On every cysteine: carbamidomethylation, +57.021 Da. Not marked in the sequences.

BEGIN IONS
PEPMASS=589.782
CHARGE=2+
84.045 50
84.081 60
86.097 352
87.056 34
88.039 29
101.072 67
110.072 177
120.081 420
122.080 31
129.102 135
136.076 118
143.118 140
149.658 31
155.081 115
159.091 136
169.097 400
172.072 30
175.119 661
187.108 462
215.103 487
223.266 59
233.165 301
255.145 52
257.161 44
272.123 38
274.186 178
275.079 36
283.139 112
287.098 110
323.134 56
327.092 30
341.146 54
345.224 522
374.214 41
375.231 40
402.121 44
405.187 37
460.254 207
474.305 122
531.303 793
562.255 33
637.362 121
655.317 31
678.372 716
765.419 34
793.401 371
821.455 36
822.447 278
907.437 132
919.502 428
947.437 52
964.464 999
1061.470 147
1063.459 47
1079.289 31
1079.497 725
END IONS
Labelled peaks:
| m/z | ion |
|---|---|
| 175.119 | y1 +R |
| 274.186 | y2 +V |
| 345.224 | y3 +A |
| 531.303 | y4 +W |
| 678.372 | y5 +F |
| 793.401 | y6 +D |
| 907.437 | y7 +N |
| 964.464 | y8 +G |
| 1079.497 | y9 +D |
| 215.103 | b2 +VD |
| 272.123 | b3 +G |
| 257.161 | y2-NH3 |
| 947.437 | y8-NH3 |
| 1061.470 | y9-H2O |
| 187.108 | a2 |
| 172.072 | internal GN |
| 287.098 | internal DGN |
| 87.056 | imm N |
| 88.039 | imm D |
| 120.081 | imm F |
| 159.091 | imm W |
What it could be:
1. VDGNDFWAVR	confident
Elemental formula: C53H75N15O16 | Theoretical neutral mass: 1177.5516 Da | Matched intensity: 64% | Bond coverage: 9 of 9 | Protein match: 2-oxoisovalerate dehydrogenase subunit alpha (BJF96_g2727, A0A2J8DCG2) | Taxon: Verticillium dahliae | Order taken from the database: none

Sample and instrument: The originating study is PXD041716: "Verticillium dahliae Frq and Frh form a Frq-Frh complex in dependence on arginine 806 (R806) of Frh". The sample is from Verticillium dahliae JR2. Sample details: strain: JR2; material: mycelium; medium: simulated xylem medium; time: 2 days; extract: GFP pull-down eluate. The protein sample was treated with trypsin for digestion. Analysis was carried out on Q Exactive HF. The software merged each recognised isotope cluster into one peak at charge 1.